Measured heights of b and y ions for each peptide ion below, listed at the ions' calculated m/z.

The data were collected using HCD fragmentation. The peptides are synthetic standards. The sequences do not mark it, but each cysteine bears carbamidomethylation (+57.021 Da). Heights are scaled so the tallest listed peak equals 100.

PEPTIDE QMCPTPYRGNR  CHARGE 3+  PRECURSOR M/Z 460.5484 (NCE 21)
mz:175.119 ab:1 y1 | mz:260.106 ab:4 b2 | mz:381.704 ab:9 y6++ | mz:420.137 ab:2 b3 | mz:432.228 ab:4 y7++ |
mz:480.754 ab:100 y8++ | mz:560.769 ab:38 y9++ | mz:626.290 ab:6 y10++

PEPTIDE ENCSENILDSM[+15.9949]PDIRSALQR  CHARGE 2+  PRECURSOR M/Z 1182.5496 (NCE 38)
mz:175.119 ab:52 y1 | mz:244.093 ab:12 b2 | mz:303.178 ab:6 y2 | mz:404.123 ab:16 b3 | mz:416.262 ab:3 y3 |
mz:487.299 ab:12 y4 | mz:491.155 ab:21 b4 | mz:574.331 ab:28 y5 | mz:620.198 ab:6 b5 | mz:645.335 ab:27 y11++ |
mz:734.241 ab:13 b6 | mz:843.516 ab:100 y7 | mz:847.325 ab:21 b7 | mz:1055.596 ab:7 y9

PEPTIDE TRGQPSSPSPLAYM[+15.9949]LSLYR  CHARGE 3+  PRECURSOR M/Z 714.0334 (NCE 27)
mz:175.119 ab:11 y1 | mz:258.156 ab:2 b2 | mz:338.182 ab:14 y2 | mz:357.680 ab:4 b7++ | mz:399.713 ab:4 y6++ |
mz:406.206 ab:4 b8++ | mz:443.236 ab:20 b4 | mz:449.723 ab:7 b9++ | mz:451.266 ab:11 y3 | mz:481.244 ab:11 y7++ |
mz:498.249 ab:22 b10++ | mz:516.763 ab:3 y8++ | mz:538.298 ab:33 y4 | mz:540.289 ab:2 b5 | mz:554.791 ab:15 b11++ |
mz:573.305 ab:1 y9++ | mz:590.309 ab:21 b12++ | mz:621.831 ab:62 y10++ | mz:627.321 ab:11 b6 | mz:651.382 ab:36 y5 |
mz:665.347 ab:3 y11++ | mz:671.841 ab:10 b13++ | mz:713.874 ab:29 y12++ | mz:714.353 ab:100 b7 | mz:745.359 ab:8 b14++ |
mz:757.390 ab:3 y13++ | mz:798.418 ab:27 y6 | mz:801.901 ab:3 b15++ | mz:811.406 ab:2 b8 | mz:845.417 ab:2 b16++ |
mz:849.432 ab:4 y15++ | mz:898.438 ab:64 b9 | mz:961.481 ab:47 y7 | mz:1032.518 ab:42 y8 | mz:1108.575 ab:13 b11 |
mz:1145.602 ab:10 y9 | mz:1179.612 ab:18 b12 | mz:1242.655 ab:17 y10 | mz:1329.687 ab:5 y11 | mz:1342.675 ab:3 b13 |
mz:1426.740 ab:3 y12

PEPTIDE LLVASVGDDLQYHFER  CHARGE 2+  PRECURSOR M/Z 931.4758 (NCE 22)
mz:175.119 ab:16 y1 | mz:227.175 ab:37 b2 | mz:304.162 ab:9 y2 | mz:326.244 ab:31 b3 | mz:397.281 ab:14 b4 |
mz:451.230 ab:22 y3 | mz:484.313 ab:18 b5 | mz:583.381 ab:17 b6 | mz:588.289 ab:29 y4 | mz:640.289 ab:3 y10++ |
mz:689.823 ab:6 y11++ | mz:733.339 ab:23 y12++ | mz:751.352 ab:28 y5 | mz:755.430 ab:10 b8 | mz:768.857 ab:52 y13++ |
mz:818.392 ab:69 y14++ | mz:870.457 ab:7 b9 | mz:874.934 ab:7 y15++ | mz:879.411 ab:19 y6 | mz:983.541 ab:6 b10 |
mz:992.495 ab:19 y7 | mz:1107.522 ab:26 y8 | mz:1111.599 ab:8 b11 | mz:1222.549 ab:17 y9 | mz:1274.663 ab:6 b12 |
mz:1279.570 ab:100 y10 | mz:1378.639 ab:26 y11 | mz:1411.722 ab:13 b13 | mz:1465.671 ab:32 y12 | mz:1536.708 ab:22 y13 |
mz:1687.833 ab:7 b15

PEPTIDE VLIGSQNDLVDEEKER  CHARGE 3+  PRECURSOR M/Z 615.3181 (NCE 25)
mz:175.119 ab:1 y1 | mz:213.160 ab:32 b2 | mz:281.153 ab:1 y4++ | mz:304.162 ab:1 y2 | mz:326.244 ab:3 b3 |
mz:345.674 ab:1 y5++ | mz:383.265 ab:1 b4 | mz:403.188 ab:1 y6++ | mz:432.257 ab:1 y3 | mz:452.722 ab:1 y7++ |
mz:470.297 ab:1 b5 | mz:509.264 ab:1 y8++ | mz:561.299 ab:1 y4 | mz:566.778 ab:1 y9++ | mz:623.799 ab:3 y10++ |
mz:687.828 ab:3 y11++ | mz:690.342 ab:2 y5 | mz:731.344 ab:13 y12++ | mz:759.855 ab:79 y13++ | mz:805.369 ab:4 y6 |
mz:816.397 ab:100 y14++ | mz:827.426 ab:1 b8 | mz:872.939 ab:7 y15++ | mz:904.437 ab:3 y7 | mz:940.510 ab:1 b9 |
mz:1017.521 ab:2 y8 | mz:1132.548 ab:1 y9 | mz:1246.591 ab:1 y10 | mz:1374.650 ab:1 y11

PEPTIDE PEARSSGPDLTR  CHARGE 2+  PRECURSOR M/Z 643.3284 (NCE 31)
mz:175.119 ab:19 y1 | mz:227.103 ab:10 b2 | mz:276.167 ab:3 y2 | mz:389.251 ab:36 y3 | mz:449.207 ab:6 b9++ |
mz:454.241 ab:4 b4 | mz:505.749 ab:4 b10++ | mz:530.281 ab:100 y10++ | mz:556.273 ab:4 b11++ | mz:601.330 ab:3 y5 |
mz:658.352 ab:4 y6 | mz:745.384 ab:4 y7 | mz:832.416 ab:9 y8 | mz:897.406 ab:35 b9 | mz:1010.490 ab:3 b10 |
mz:1111.538 ab:5 b11

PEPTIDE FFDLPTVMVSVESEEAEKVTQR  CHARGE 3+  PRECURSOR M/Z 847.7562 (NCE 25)
mz:175.119 ab:3 y1 | mz:295.144 ab:10 b2 | mz:404.225 ab:2 y3 | mz:410.171 ab:54 b3 | mz:523.255 ab:7 b4 |
mz:620.308 ab:2 b5 | mz:746.368 ab:4 y13++ | mz:795.902 ab:4 y14++ | mz:820.424 ab:4 b7 | mz:861.422 ab:10 y15++ |
mz:910.957 ab:2 y16++ | mz:961.480 ab:7 y17++ | mz:1010.007 ab:100 y18++ | mz:1066.549 ab:8 y19++ | mz:1124.062 ab:24 y20++ |
mz:1305.628 ab:4 y11

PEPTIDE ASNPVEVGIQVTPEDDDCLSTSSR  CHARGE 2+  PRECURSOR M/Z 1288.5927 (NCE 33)
mz:273.119 ab:11 b3 | mz:349.183 ab:13 y3 | mz:370.172 ab:10 b4 | mz:450.231 ab:8 y4 | mz:469.241 ab:10 b5 |
mz:537.263 ab:21 y5 | mz:598.283 ab:17 b6 | mz:697.352 ab:13 b7 | mz:754.373 ab:12 b8 | mz:810.377 ab:48 y7 |
mz:867.457 ab:16 b9 | mz:925.404 ab:28 y8 | mz:1040.431 ab:31 y9 | mz:1155.458 ab:14 y10 | mz:1381.554 ab:100 y12 |
mz:1482.601 ab:50 y13 | mz:1581.670 ab:36 y14 | mz:1709.728 ab:20 y15 | mz:1879.834 ab:37 y17

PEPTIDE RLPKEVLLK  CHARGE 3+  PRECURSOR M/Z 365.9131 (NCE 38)
mz:147.113 ab:56 y1 | mz:248.174 ab:4 b4++ | mz:260.197 ab:38 y2 | mz:270.192 ab:100 b2 | mz:312.695 ab:19 b5++ |
mz:362.229 ab:6 b6++ | mz:367.245 ab:6 b3 | mz:373.281 ab:8 y3 | mz:472.349 ab:7 y4 | mz:495.340 ab:29 b4 |
mz:601.392 ab:4 y5 | mz:624.383 ab:26 b5 | mz:723.451 ab:5 b6

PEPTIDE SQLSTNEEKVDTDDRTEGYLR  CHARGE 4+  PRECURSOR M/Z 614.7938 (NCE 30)
mz:175.119 ab:3 y1 | mz:216.098 ab:52 b2 | mz:329.182 ab:4 b3 | mz:416.214 ab:1 b4 | mz:447.743 ab:6 y7++ |
mz:505.257 ab:38 y8++ | mz:508.288 ab:2 y4 | mz:523.262 ab:3 y13+++ | mz:566.276 ab:2 y14+++ | mz:609.290 ab:5 y15+++ |
mz:613.294 ab:15 y10++ | mz:647.305 ab:10 y16+++ | mz:669.303 ab:2 b18+++ | mz:670.807 ab:8 y11++ | mz:680.987 ab:15 y17+++ |
mz:709.998 ab:78 y18+++ | mz:720.342 ab:15 y12++ | mz:747.693 ab:100 y19+++ | mz:784.389 ab:11 y13++ | mz:848.910 ab:8 y14++ |
mz:913.432 ab:5 y15++ | mz:970.453 ab:5 y16++ | mz:1020.977 ab:4 y17++ | mz:1064.493 ab:3 y18++

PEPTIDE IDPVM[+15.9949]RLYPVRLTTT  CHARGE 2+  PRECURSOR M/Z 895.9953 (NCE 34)
mz:120.066 ab:1 y1 | mz:221.113 ab:5 y2 | mz:229.118 ab:4 b2 | mz:326.171 ab:4 b3 | mz:532.311 ab:5 y9++ |
mz:591.346 ab:3 y5 | mz:610.362 ab:9 y10++ | mz:690.414 ab:7 y6 | mz:781.940 ab:100 y13++ | mz:787.467 ab:19 y7 |
mz:836.466 ab:3 b14++ | mz:950.531 ab:14 y8 | mz:1004.523 ab:5 b8 | mz:1063.615 ab:11 y9